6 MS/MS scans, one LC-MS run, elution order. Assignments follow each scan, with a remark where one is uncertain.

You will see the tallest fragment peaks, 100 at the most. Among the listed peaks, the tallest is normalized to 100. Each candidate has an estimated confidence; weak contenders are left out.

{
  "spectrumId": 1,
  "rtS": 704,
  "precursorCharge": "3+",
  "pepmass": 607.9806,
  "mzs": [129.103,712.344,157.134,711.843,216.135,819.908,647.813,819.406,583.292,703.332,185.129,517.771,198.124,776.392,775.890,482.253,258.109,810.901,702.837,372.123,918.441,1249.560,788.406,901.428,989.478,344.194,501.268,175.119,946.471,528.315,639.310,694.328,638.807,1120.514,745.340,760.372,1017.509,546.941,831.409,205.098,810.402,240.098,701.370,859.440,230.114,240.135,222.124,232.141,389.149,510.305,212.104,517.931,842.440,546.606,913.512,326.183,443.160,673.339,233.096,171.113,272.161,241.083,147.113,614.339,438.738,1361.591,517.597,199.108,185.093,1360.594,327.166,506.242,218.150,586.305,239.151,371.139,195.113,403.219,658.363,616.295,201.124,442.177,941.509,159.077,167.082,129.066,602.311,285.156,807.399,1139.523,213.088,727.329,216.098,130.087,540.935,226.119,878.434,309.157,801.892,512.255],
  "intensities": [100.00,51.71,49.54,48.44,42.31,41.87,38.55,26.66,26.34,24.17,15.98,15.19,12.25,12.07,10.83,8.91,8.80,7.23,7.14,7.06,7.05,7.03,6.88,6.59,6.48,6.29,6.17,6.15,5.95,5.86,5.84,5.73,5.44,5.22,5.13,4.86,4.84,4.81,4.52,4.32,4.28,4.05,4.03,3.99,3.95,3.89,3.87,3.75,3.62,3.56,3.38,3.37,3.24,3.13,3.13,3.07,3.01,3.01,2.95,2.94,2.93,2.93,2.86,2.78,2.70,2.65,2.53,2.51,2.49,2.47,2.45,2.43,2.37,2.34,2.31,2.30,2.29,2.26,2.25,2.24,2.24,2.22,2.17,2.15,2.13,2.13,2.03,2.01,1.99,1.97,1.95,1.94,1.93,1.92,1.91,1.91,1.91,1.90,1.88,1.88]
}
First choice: ALSKQEMASASSSQR[Dimethyl]GR
Conf.: about even, 45%
Also possible: other (about even, 55%)
Assigned peaks: y13²⁺ isotope at 712.34 | a2 at 157.13 | y13²⁺ at 711.84 | int SK at 216.14 | y15²⁺ isotope at 819.91 | y12²⁺ at 647.81 | y15²⁺ at 819.41 | y11²⁺ at 583.29 | y13-NH3²⁺ at 703.33 | b2 at 185.13 | y10²⁺ at 517.77 | int SK-H2O at 198.12 | y14²⁺ isotope at 776.39 | y14²⁺ at 775.89 | y9²⁺ at 482.25 | int QE at 258.11 | y15-NH3²⁺ at 810.90 | y13-H2O²⁺ at 702.84 | b7 at 788.41 | int SKQ at 344.19 | y1 at 175.12 | b9 at 946.47 | b5 at 528.32 | y12-H2O²⁺ isotope at 639.31 | y12-H2O²⁺ at 638.81 | b10 at 1017.51 | y15³⁺ isotope at 546.94 | y15-H2O²⁺ at 810.40 | int QE-H2O at 240.10 | y6-NH3 at 701.37 | b8 at 859.44 | int ASA at 230.11 | y2 at 232.14 | int QEM at 389.15 | b5-H2O at 510.31 | int ASA-H2O at 212.10 | y14³⁺ isotope at 517.93 | y15³⁺ at 546.61 | int SKQ-H2O at 326.18 | b3 at 272.16 | y5-NH3 at 614.34 | y8²⁺ at 438.74 | y14³⁺ at 517.60 | int QEM-H2O at 371.14 | y7²⁺ at 403.22 | int LS at 201.12 | int AS at 159.08 | p-NH3³⁺ at 602.31 | int SQ at 216.10

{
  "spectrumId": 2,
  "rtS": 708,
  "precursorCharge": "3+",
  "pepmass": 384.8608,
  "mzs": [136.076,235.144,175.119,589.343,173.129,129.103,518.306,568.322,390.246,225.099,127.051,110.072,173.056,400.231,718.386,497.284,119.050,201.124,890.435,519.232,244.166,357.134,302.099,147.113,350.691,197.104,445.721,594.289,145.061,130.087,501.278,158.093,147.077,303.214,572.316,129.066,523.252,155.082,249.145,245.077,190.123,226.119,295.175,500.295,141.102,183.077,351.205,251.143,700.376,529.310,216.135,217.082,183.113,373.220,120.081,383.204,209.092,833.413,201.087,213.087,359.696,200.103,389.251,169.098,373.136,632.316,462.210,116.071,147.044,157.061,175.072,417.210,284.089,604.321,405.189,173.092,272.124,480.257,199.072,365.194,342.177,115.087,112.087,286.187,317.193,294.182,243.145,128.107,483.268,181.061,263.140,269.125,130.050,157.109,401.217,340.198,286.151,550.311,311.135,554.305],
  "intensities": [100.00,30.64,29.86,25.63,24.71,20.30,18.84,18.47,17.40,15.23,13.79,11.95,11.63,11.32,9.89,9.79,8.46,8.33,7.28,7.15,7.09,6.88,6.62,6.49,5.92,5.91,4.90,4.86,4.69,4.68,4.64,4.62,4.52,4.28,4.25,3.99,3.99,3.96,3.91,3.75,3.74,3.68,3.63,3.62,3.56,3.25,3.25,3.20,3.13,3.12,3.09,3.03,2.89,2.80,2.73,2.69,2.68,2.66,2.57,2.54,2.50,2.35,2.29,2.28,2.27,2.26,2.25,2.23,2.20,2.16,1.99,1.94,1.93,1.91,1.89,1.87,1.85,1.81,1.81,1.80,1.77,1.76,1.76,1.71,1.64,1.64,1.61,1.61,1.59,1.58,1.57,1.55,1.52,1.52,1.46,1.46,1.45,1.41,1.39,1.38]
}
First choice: YVGDEAQSKR
Conf.: almost certain, 99%
Also possible: -
Elemental formula: C48H77N15O18; Calculated monoisotopic mass: 1151.5571 Da; Precursor error: +3.0 ppm; Bonds covered: 8 of 9; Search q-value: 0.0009
Assigned peaks: Y immonium at 136.08 | a2 at 235.14 | y1 at 175.12 | y5 at 589.34 | y4 at 518.31 | y3 at 390.25 | int GD at 173.06 | y6 at 718.39 | y8 at 890.44 | int GDE at 302.10 | y6-H2O²⁺ at 350.69 | y8²⁺ at 445.72 | int GD-CO at 145.06 | y4-NH3 at 501.28 | y1-NH3 at 158.09 | y2 at 303.21 | y5-NH3 at 572.32 | int DE at 245.08 | y5²⁺ at 295.18 | y4-H2O at 500.30 | int EA-H2O at 183.08 | y4-NH3²⁺ at 251.14 | y6-H2O at 700.38 | int SK at 216.14 | int DE-CO at 217.08 | y3-NH3 at 373.22 | y7 at 833.41 | int EA at 201.09 | y6²⁺ at 359.70 | int AQ at 200.10 | int GDEA at 373.14 | y7²⁺ at 417.21 | int GDE-H2O at 284.09 | int EA-CO at 173.09 | int VGD at 272.12 | R-NH3 immonium at 112.09 | y2-NH3 at 286.19 | b2 at 263.14 | y1-H2O at 157.11

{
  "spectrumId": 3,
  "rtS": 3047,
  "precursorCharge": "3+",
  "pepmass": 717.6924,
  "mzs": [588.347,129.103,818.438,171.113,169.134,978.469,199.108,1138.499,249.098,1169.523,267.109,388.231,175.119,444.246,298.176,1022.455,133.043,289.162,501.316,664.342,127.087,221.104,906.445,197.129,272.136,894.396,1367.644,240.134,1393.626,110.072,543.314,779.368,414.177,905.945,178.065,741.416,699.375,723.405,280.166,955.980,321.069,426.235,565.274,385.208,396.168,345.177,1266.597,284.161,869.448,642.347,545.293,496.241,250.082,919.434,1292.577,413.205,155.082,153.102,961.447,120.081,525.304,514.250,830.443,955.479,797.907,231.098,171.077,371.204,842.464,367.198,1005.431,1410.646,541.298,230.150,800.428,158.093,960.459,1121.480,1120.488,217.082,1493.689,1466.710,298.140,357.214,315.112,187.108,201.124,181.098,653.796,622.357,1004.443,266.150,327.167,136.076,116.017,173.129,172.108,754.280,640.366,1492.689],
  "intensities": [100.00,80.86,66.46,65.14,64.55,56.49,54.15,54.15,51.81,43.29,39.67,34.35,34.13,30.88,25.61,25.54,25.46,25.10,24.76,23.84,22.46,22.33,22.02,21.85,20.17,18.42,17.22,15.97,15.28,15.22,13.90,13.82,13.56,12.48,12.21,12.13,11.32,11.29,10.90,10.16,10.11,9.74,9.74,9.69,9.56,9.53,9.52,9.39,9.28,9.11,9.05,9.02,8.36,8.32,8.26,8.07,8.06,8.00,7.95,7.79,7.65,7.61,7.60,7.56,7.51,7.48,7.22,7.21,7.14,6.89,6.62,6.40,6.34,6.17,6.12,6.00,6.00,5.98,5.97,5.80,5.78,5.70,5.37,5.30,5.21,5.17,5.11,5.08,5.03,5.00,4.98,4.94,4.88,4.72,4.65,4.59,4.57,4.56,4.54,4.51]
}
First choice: TPVSEKVTK[Carbamyl]C[Carbamidomethyl]C[Carbamidomethyl]TESLVNR
Conf.: highly likely, 90%
Also possible: -
Elemental formula: C87H151N27O32S2; Calculated monoisotopic mass: 2150.0460 Da; Precursor error: +4.4 ppm; Bonds covered: 15 of 17; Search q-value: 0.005
Assigned peaks: y5 at 588.35 | y7 at 818.44 | a2 at 171.11 | int PV-CO at 169.13 | y8 at 978.47 | b2 at 199.11 | y9 at 1138.50 | y3 at 388.23 | y1 at 175.12 | int VSEK at 444.25 | b3 at 298.18 | C(cam) immonium at 133.04 | y2 at 289.16 | y4 at 501.32 | int PV at 197.13 | y2-NH3 at 272.14 | y11-NH3 at 1393.63 | b7 at 741.42 | y6-H2O at 699.38 | b7-H2O at 723.41 | b3-H2O at 280.17 | int C[Carbamidomethyl]C[Carbamidomethyl] at 321.07 | b4 at 385.21 | int SEK at 345.18 | int PVS at 284.16 | b6 at 642.35 | b5-H2O at 496.24 | y10-NH3 at 1292.58 | int PVSE at 413.21 | y8-NH3 at 961.45 | b5 at 514.25 | int TE at 231.10 | b8 at 842.46 | b4-H2O at 367.20 | y11 at 1410.65 | int PVSEK at 541.30 | y7-H2O at 800.43 | y1-NH3 at 158.09 | y8-H2O at 960.46 | y9-NH3 at 1121.48 | y9-H2O at 1120.49 | int SE at 217.08 | y12-NH3 isotope at 1493.69 | a4 at 357.21 | int VS at 187.11 | int VT at 201.12 | b2-H2O at 181.10 | int PVS-H2O at 266.15 | int SEK-H2O at 327.17 | int VT-CO at 173.13 | int PVSEKV at 640.37 | y12-NH3 at 1492.69

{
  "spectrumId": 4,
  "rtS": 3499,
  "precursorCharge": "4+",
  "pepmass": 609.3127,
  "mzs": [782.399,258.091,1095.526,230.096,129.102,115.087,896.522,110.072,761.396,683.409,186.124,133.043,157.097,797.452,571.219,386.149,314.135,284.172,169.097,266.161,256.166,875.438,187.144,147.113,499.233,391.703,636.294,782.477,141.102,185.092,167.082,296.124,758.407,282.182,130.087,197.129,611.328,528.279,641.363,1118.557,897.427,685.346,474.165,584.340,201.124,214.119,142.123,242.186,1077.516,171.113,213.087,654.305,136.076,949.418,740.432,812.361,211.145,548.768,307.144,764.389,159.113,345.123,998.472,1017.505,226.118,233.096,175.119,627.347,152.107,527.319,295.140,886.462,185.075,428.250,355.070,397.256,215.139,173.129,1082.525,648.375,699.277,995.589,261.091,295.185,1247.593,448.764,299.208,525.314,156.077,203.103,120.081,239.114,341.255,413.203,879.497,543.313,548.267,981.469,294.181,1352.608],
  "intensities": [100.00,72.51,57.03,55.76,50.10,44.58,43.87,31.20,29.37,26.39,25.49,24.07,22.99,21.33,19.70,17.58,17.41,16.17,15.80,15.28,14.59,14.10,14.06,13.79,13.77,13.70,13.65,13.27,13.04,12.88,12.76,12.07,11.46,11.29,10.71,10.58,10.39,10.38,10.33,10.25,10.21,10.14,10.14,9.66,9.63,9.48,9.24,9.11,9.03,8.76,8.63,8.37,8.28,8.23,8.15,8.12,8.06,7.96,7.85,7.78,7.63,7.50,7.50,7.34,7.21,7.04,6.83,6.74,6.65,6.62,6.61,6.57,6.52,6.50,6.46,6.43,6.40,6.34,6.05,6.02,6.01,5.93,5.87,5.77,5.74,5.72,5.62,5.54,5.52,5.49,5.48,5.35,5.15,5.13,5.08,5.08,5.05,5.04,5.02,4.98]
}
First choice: VGVIK[Carbamidomethyl]EVNVSPC[Carbamidomethyl]PTDPC[Carbamidomethyl]QLHK
Conf.: more likely than not, 65%
Also possible: VGVIKE[Carbamidomethyl]VNVSPC[Carbamidomethyl]PTDPC[Carbamidomethyl]QLHK (less likely, 5%); other (less likely, 30%)
Same sequence; the site is what is uncertain.
Assigned peaks (best match): y6 at 782.40 | y9 at 1095.53 | a2 at 129.10 | b8 at 896.52 | H immonium at 110.07 | b6 at 683.41 | C(cam) immonium at 133.04 | b2 at 157.10 | int PC[Carbamidomethyl]PTD at 571.22 | int PC[Carbamidomethyl]Q at 386.15 | int PTD at 314.14 | y2 at 284.17 | y2-H2O at 266.16 | b3 at 256.17 | y1 at 147.11 | int PC[Carbamidomethyl]QL at 499.23 | y6²⁺ at 391.70 | int PC[Carbamidomethyl]QLH at 636.29 | b7 at 782.48 | int PTD-H2O at 296.12 | y1-NH3 at 130.09 | int K[Carbamidomethyl]EVN at 528.28 | y7 at 897.43 | y5 at 685.35 | int C[Carbamidomethyl]PTD at 474.17 | y9-H2O at 1077.52 | int SPC[Carbamidomethyl] at 345.12 | y8 at 998.47 | int VIK[Carbamidomethyl]E at 527.32 | int IK[Carbamidomethyl]E at 428.25 | y3 at 397.26 | int PTDPC[Carbamidomethyl]Q at 699.28 | b9 at 995.59 | b8²⁺ at 448.76 | y4 at 525.31 | b8-NH3 at 879.50 | y9²⁺ at 548.27 | y11 at 1352.61

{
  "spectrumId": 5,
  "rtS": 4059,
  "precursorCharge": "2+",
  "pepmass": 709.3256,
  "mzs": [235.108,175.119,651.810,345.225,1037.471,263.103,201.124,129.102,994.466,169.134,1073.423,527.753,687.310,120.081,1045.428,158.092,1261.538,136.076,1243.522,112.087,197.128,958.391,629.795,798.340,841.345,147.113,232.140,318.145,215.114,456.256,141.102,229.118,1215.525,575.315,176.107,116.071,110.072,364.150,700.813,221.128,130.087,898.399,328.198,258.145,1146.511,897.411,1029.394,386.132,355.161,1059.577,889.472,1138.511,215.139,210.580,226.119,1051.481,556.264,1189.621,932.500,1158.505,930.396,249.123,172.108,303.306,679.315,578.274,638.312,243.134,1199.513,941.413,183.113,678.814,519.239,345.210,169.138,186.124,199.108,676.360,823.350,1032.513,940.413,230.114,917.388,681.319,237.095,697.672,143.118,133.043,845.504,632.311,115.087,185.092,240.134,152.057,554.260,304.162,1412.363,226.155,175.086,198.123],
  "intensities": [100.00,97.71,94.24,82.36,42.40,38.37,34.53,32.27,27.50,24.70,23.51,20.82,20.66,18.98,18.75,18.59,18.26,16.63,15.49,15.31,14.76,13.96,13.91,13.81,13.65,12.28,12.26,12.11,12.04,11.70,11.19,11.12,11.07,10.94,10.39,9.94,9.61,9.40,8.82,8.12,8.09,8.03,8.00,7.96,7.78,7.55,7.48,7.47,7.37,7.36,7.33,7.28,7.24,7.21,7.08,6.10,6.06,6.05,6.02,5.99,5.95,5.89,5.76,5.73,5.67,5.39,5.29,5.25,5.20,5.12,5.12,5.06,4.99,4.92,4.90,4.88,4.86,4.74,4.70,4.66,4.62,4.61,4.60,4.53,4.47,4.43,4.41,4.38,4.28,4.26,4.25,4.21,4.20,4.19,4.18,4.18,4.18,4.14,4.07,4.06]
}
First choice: unknown

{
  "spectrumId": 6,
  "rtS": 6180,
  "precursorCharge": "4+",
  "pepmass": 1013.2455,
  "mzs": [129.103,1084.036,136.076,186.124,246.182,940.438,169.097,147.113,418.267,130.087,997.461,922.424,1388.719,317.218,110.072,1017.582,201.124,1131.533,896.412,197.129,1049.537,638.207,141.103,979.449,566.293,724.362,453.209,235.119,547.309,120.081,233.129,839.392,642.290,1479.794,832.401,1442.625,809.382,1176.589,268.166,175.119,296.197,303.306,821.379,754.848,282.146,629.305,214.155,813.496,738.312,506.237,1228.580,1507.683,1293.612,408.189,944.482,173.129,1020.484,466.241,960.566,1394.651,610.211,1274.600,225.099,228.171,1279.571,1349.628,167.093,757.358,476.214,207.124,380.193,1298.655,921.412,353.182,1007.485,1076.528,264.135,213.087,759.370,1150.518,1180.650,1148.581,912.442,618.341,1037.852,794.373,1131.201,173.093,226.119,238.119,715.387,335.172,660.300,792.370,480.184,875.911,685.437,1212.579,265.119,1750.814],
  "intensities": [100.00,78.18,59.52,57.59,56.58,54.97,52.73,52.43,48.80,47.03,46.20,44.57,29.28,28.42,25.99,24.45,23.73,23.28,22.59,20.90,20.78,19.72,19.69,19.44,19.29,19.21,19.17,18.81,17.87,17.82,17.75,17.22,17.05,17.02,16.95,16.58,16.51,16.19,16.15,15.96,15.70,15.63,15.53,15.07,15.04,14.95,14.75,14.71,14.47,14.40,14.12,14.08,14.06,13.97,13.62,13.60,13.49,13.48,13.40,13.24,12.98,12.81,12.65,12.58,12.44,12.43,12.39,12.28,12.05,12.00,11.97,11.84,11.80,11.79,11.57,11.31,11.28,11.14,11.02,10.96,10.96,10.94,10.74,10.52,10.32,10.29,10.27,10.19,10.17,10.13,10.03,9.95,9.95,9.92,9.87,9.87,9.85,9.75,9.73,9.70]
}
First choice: LSLEGDHSTPPSAYGSVK[Carbamidomethyl]PYTNFDAERDALNIETAVK
Conf.: less likely, 20%
Also possible: LSLEGDH[Carbamidomethyl]STPPSAYGSVKPYTNFDAERDALNIETAVK (less likely, 10%); other (more likely than not, 70%)
Same sequence; the site is what is uncertain.
Assigned peaks (best match): y1-H2O at 129.10 | y19²⁺ at 1084.04 | Y immonium at 136.08 | y2 at 246.18 | b9 at 940.44 | y1 at 147.11 | y4 at 418.27 | y1-NH3 at 130.09 | b9-H2O at 922.42 | y3 at 317.22 | H immonium at 110.07 | b2 at 201.12 | y5 at 547.31 | F immonium at 120.08 | b8 at 839.39 | y20²⁺ at 1176.59 | b3-H2O at 296.20 | b8-H2O at 821.38 | int PPS at 282.15 | int PYTNFD at 738.31 | a2 at 173.13 | b13-H2O at 1274.60 | y2-H2O at 228.17 | int PYTN at 476.21 | int PPSA at 353.18 | int PPS-H2O at 264.14 | a9 at 912.44 | y13²⁺ at 715.39

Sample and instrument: The sample was obtained from Mus musculus. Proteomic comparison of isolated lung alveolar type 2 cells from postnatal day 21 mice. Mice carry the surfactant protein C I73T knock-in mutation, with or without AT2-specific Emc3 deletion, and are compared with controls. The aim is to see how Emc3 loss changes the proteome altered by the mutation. Experimental condition: strain: C57BL/6J; material: isolated lung alveolar type 2 cells; genotype: wild type (WT/CreERT). Cleavage enzyme: trypsin. How were the spectra acquired? On Q Exactive HF, using HCD.